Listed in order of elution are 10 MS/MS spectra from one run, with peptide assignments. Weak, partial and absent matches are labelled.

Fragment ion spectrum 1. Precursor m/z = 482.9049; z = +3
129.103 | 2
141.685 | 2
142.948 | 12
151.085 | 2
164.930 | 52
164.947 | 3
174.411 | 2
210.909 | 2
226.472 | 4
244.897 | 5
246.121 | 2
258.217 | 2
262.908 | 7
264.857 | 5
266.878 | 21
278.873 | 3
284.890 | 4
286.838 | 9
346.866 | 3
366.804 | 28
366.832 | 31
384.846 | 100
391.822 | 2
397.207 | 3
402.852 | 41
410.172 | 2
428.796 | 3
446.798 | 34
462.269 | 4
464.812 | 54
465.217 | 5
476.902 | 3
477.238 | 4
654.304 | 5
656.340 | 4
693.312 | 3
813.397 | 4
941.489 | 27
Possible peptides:
  RPGMPDHGHTVSR (70%)
Labelled peaks:
- 397.21: y7(2+)
- 462.27: y4
- 476.90: precursor-H2O(3+)
- 477.24: precursor-NH3(3+)
- 654.30: b6
- 656.34: y6

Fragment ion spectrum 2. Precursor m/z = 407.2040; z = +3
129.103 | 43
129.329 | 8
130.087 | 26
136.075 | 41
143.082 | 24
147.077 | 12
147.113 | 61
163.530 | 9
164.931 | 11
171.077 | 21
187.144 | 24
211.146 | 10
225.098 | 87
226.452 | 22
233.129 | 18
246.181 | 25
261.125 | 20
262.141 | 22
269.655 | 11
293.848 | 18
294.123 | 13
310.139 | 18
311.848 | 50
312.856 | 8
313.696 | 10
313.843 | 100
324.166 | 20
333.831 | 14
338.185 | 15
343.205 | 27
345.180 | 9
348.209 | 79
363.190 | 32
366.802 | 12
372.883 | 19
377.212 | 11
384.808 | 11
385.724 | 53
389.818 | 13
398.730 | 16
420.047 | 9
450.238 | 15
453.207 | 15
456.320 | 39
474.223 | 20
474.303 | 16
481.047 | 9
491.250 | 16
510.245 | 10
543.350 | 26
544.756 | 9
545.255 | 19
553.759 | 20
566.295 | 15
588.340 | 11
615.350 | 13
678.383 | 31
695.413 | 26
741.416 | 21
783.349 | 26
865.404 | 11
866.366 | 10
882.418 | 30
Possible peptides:
  ISHVEYQTDK (99%)
Labelled peaks:
- 129.10: y1-H2O
- 130.09: y1-NH3
- 136.08: immonium Y
- 147.11: y1
- 262.14: y2
- 324.17: internal SHV
- 338.19: b3
- 345.18: y3-H2O
- 363.19: y3
- 453.21: internal SHVE
- 474.22: y4-NH3
- 491.25: y4
- 510.25: y8(2+)
- 544.76: y9-H2O(2+)
- 545.26: y9-NH3(2+)
- 553.76: y9(2+)
- 566.30: b5
- 783.35: y6
- 865.40: y7-NH3
- 882.42: y7

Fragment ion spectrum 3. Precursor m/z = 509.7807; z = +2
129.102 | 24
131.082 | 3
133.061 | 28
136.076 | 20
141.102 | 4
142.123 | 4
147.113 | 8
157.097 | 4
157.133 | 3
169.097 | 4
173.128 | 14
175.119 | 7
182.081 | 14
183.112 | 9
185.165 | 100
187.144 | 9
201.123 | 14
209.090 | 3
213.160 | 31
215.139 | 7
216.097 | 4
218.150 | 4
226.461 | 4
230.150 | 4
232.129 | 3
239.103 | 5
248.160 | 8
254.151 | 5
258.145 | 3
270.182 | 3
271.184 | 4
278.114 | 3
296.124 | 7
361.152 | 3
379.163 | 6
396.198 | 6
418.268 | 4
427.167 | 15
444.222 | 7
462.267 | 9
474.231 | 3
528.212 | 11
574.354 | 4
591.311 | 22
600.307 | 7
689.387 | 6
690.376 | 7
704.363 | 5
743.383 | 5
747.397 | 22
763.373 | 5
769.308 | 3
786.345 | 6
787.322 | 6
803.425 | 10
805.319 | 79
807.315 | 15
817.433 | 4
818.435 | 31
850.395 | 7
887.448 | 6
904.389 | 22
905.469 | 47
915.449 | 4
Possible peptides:
  ISAGVETVSR (99%)
Labelled peaks:
- 173.13: a2
- 175.12: y1
- 183.11: b2-H2O
- 201.12: b2
- 216.10: internal SAG
- 254.15: b3-H2O
- 462.27: y4
- 591.31: y5
- 690.38: y6
- 747.40: y7
- 818.44: y8
- 905.47: y9

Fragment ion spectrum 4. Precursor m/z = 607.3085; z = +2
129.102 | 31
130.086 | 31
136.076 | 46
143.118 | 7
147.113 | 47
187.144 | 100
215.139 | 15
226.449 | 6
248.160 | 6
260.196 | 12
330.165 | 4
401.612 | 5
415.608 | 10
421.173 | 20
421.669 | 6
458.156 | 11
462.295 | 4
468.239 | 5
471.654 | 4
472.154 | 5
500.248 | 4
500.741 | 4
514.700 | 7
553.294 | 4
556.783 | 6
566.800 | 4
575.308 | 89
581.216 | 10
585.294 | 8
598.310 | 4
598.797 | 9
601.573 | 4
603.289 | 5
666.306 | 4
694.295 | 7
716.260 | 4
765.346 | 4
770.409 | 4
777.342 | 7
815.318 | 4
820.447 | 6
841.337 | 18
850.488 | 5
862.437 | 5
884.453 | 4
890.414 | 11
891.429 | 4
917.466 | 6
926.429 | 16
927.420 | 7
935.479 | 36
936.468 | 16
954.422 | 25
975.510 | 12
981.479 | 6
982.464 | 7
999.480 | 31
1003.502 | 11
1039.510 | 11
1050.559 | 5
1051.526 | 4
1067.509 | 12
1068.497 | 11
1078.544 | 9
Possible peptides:
  TLDNDIM(+15.99)LIK plus a sodium ion in place of a proton (+21.982 Da), site not determined (90%)
Labelled peaks:
- 129.10: y1-H2O
- 130.09: y1-NH3
- 147.11: y1
- 187.14: a2
- 215.14: b2
- 260.20: y2
- 330.17: b3
- 500.25: y8(2+)
- 556.78: y9(2+)
- 575.31: precursor-CH4SO(2+)
- 581.22: b5
- 598.31: precursor-H2O(2+)
- 598.80: precursor-NH3(2+)
- 666.31: a6
- 694.30: b6
- 770.41: y6
- 777.34: b7-CH4SO
- 841.34: b7
- 884.45: y7
- 926.43: a8
- 935.48: y8-CH4SO
- 954.42: b8
- 999.48: y8
- 1003.50: b9-CH4SO
- 1039.51: a9
- 1067.51: b9

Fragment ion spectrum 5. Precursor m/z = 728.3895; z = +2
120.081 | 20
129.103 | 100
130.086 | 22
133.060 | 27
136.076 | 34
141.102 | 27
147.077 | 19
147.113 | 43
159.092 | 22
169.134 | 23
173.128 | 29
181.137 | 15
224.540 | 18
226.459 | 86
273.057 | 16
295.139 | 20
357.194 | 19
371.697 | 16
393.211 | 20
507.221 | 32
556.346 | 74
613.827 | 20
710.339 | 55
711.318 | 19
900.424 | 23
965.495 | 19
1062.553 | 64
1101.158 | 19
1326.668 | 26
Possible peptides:
  KTYPFFDPIAQK via the M+1 peak (90%)
Labelled peaks:
- 120.08: immonium F
- 129.10: y1-H2O
- 130.09: y1-NH3
- 136.08: immonium Y
- 147.11: y1
- 393.21: b3
- 507.22: internal PFFD
- 556.35: y5
- 965.50: y8
- 1062.55: y9
- 1326.67: y11

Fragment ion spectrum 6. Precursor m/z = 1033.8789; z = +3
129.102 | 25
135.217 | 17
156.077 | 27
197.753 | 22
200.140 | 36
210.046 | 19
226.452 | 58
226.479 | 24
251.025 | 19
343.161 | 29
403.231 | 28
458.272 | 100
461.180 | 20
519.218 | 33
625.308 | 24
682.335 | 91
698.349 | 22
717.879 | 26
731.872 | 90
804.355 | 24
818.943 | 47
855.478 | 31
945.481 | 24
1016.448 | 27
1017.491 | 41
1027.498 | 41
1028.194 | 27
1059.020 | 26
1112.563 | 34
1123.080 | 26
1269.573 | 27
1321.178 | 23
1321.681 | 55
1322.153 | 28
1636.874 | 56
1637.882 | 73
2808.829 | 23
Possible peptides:
  RPDLTIATEDHNVPTIDIDKPIADPVSR via the M+1 peak (90%)
Labelled peaks:
- 458.27: y4
- 625.31: b11(2+)
- 682.34: b12(2+)
- 731.87: b13(2+)
- 818.94: y15(2+)
- 1059.02: b19(2+)
- 1112.56: b10
- 1123.08: b20(2+)
- 1321.18: b24(2+)
- 1321.68: b24(2+) isotope
- 1636.87: y15
- 1637.88: y15 isotope

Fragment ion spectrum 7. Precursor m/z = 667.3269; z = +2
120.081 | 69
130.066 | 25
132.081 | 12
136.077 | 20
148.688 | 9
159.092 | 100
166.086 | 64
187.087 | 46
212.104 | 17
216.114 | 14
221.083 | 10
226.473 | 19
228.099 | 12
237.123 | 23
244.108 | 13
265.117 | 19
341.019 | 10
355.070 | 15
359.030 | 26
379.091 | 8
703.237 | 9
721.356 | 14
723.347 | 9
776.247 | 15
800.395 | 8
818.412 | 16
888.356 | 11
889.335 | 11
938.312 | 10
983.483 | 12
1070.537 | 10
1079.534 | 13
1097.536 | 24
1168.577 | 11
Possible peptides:
  EGGVGVHSIFGGAF (80%)
Labelled peaks:
- 120.08: immonium F
- 166.09: y1
- 237.12: y2
- 723.35: b8
- 818.41: b9-H2O
- 1079.53: b12-H2O
- 1097.54: b12
- 1168.58: b13

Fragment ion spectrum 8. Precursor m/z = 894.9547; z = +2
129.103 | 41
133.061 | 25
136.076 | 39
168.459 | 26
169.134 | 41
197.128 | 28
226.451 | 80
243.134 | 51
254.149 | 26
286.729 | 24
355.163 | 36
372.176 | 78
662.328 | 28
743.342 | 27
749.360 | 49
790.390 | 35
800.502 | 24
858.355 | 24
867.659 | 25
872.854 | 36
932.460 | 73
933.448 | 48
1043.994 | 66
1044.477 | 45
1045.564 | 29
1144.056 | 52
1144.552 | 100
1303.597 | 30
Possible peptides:
  IEELEEIAAAVQDTEK via the M+1 peak (90%)
Labelled peaks:
- 129.10: y1-H2O
- 243.13: b2
- 372.18: b3
- 743.34: b6
- 790.39: y7
- 932.46: y9
- 1045.56: y10

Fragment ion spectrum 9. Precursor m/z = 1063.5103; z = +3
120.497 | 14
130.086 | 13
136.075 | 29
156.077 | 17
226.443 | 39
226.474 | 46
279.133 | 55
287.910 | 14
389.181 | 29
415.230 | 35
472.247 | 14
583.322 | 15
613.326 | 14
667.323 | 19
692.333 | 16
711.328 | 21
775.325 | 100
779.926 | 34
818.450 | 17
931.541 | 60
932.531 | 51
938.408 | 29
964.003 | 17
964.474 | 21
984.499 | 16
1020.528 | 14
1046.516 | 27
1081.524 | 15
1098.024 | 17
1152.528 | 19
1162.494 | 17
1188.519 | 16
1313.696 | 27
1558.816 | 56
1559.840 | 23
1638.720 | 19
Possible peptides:
  LHPTQQILPPGMPGYEEFTLYPGPDM(+15.99)DK via the M+1 peak (45%)
  LHPTQQILPPGMPGYEEFTLYP(+15.99)GPDMDK via the M+1 peak (15%)
The doubt is over which residue is modified.
Labelled peaks (best match):
- 130.09: y1-NH3
- 136.08: immonium Y
- 583.32: b11-NH3(2+)
- 711.33: y7-CH4SO
- 775.33: y7
- 818.45: b7
- 931.54: b8
- 938.41: y8
- 1152.53: y10
- 1313.70: b12

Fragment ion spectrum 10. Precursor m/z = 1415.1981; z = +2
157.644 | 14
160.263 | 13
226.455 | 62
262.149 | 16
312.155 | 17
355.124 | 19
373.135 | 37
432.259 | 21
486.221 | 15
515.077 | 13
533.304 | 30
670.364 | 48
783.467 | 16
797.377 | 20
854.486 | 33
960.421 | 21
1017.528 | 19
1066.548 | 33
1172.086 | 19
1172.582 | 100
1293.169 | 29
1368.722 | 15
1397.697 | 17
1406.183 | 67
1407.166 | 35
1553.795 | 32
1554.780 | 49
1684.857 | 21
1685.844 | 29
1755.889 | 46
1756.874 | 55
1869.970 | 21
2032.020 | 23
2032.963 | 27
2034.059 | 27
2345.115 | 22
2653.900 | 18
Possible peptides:
  EDGALPDVYIAMGQ(+0.98)TAENVALHTGISR (45%)
  EDGALPDVYIAMGQTAENVALHTGISR via the M+1 peak (40%)
A deamidated peptide is hard to tell from a heavier isotope of the unmodified one.
Labelled peaks (best match):
- 262.15: y2
- 312.16: internal PDV
- 355.12: b4-H2O
- 373.14: b4
- 432.26: y4
- 486.22: b5
- 533.30: y5
- 670.36: y6
- 797.38: b8
- 854.49: y8
- 960.42: b9
- 1066.55: y20(2+)
- 1172.58: y22(2+)
- 1293.17: y25(2+)
- 1368.72: y13
- 1406.18: precursor-H2O(2+)
- 1554.78: y15
- 1685.84: y16
- 1756.87: y17
- 1869.97: y18

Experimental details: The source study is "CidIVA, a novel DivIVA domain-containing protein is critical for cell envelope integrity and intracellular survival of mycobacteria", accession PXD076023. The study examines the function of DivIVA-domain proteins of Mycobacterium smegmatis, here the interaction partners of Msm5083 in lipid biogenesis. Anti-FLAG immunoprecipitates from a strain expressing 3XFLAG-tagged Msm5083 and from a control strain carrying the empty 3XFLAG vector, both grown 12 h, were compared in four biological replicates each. Recorded for this sample: organism: Mycobacterium smegmatis; material: cell lysate immunoprecipitate; treatment: anti-FLAG pull-down; time: 12 h growth. Protease for the digest: trypsin. Note that the data were acquired on orbitrap with HCD fragmentation.